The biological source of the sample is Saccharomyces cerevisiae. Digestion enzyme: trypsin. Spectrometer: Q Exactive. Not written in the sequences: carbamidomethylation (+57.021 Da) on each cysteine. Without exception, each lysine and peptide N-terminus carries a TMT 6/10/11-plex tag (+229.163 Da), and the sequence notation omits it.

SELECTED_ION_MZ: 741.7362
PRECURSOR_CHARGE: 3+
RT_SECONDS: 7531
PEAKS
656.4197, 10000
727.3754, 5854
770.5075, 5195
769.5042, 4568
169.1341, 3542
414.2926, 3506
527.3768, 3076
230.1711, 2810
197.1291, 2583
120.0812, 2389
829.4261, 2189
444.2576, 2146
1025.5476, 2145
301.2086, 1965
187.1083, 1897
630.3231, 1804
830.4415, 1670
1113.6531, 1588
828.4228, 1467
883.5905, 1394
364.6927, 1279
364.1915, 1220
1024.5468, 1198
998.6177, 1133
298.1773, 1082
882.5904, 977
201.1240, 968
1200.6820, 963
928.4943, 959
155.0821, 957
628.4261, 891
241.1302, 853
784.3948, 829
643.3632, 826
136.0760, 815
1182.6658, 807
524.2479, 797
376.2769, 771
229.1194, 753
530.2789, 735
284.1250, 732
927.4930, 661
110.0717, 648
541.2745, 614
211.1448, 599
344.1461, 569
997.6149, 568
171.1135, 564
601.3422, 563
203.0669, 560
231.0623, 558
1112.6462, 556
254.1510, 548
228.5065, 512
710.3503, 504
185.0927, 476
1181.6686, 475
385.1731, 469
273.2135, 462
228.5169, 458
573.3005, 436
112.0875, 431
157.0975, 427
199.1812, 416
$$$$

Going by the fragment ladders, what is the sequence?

Neutral mass 2222.187 Da (precursor m/z 741.7362, 3+).

y series, read from the C-terminus, beginning at water plus a proton (19.018):
y2 187.1083: +168.0905 = a gap (could be A + P, in either order)
y4 444.2576: +257.1493 = a gap (could be R + T, in either order)
y5 573.3005: +129.0429 = E
y6 630.3231: +57.0226 = G
y7 727.3754: +97.0523 = P
y8 828.4228: +101.0474 = T
y9 927.4930: +99.0702 = V
y10 1024.5468: +97.0538 = P
Interval from the last y ion to the full peptide (MH+): 1198.65 = unidentified residues

Reading from the N-terminal end, the b series starts at a proton (1.007):
b1 301.2086: +300.2013 = A with the terminal +229.16
b2 414.2926: +113.0840 = L/I
b3 527.3768: +113.0842 = L/I
b4 656.4197: +129.0429 = E
b5 769.5042: +113.0845 = L/I
b6 882.5904: +113.0862 = L/I
b7 997.6149: +115.0245 = D
b8 1112.6462: +115.0313 = D

Joining the ladders at b 1112.6462 and y 1024.5468: 87.01 = S

These steps get as far as ALLELLDDSPVTPGE<gap 257.1493><gap 168.0905>, leaving the gaps open. Read L as L or I.

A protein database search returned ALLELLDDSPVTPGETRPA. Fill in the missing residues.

Gap 257.1493 -> TR (257.149)
Gap 168.0905 -> PA (168.090)
The whole peptide comes to 2222.200 Da, against 2222.187 measured.

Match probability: 0.99
Annotation: 112.0875 -> immonium R-NH3, 155.0821 -> int(PG), 157.0975 -> int(SP-CO), 169.1341 -> int(PV-CO), 185.0927 -> int(SP), 187.1083 -> y2+, 197.1291 -> int(PV), 201.1240 -> int(VT), 203.0669 -> int(DS), 229.1194 -> int(LD), 230.1711 -> cleaved tag, 231.0623 -> int(DD), 273.2135 -> a1+, 284.1250 -> int(PGE), 298.1773 -> int(PVT), 301.2086 -> b1+, 344.1461 -> int(LDD), 364.1915 -> y7++, 385.1731 -> int(TPGE), 414.2926 -> b2+, 444.2576 -> y4+, 527.3768 -> b3+, 541.2745 -> int(PGETR), 573.3005 -> y5+, 628.4261 -> a4+, 630.3231 -> y6+, 656.4197 -> b4+, 710.3503 -> y7-NH3+, 727.3754 -> y7+, 769.5042 -> b5+, 828.4228 -> y8+, 882.5904 -> b6+, 927.4930 -> y9+, 997.6149 -> b7+, 1024.5468 -> y10+, 1112.6462 -> b8+, 1181.6686 -> b9-H2O+